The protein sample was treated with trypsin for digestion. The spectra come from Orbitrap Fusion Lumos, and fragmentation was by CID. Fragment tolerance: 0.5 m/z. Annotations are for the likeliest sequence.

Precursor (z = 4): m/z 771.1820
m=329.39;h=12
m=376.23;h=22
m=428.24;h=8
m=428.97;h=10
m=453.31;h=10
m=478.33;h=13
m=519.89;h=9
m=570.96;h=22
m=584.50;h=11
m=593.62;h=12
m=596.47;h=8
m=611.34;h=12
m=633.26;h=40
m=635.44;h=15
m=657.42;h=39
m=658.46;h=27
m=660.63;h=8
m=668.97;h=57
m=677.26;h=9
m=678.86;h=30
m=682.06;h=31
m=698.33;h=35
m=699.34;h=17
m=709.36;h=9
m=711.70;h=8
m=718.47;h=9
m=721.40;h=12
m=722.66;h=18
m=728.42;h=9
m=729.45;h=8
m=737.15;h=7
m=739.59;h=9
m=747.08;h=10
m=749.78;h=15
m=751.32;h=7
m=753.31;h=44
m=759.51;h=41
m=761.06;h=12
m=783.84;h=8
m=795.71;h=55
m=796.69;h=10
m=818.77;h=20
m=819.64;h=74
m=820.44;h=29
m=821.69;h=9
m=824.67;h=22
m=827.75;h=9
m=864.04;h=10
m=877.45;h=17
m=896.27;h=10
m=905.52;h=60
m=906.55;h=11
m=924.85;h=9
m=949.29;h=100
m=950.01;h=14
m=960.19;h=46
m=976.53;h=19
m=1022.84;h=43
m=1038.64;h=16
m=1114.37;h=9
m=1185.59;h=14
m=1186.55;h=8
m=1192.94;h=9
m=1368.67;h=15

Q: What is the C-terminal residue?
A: R, that is, arginine.

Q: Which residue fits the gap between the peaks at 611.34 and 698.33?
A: It works out to 86.99, which fits serine (S) (residue mass 87.03).

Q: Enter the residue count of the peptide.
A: It contains 26 residues.

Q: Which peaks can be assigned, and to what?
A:
ion	m/z
y4	759.51
y5++ +P	428.97
y6++ +V	478.33
y8++ +GQ	570.96
y9++ +E	635.44
y11++ +SS	722.66
y13++ +VV	821.69
y16++ +PAS	949.29
y16+++	633.26
y17++ +F	1022.84
y17+++	682.06
y21++	1192.94
y22+++ +S	824.67
b1 +(+229.16)-V	329.39
b4 +NPA	611.34
b5 +S	698.33
b9	1038.64
b10 +F	1185.59
y21+++ or b6	795.71
b5 isotope	699.34
b10 isotope	1186.55

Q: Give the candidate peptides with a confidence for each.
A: (+229.16)-VNPASPSGVFPASVVSSEGQVPNLK(+229.16)R [confident]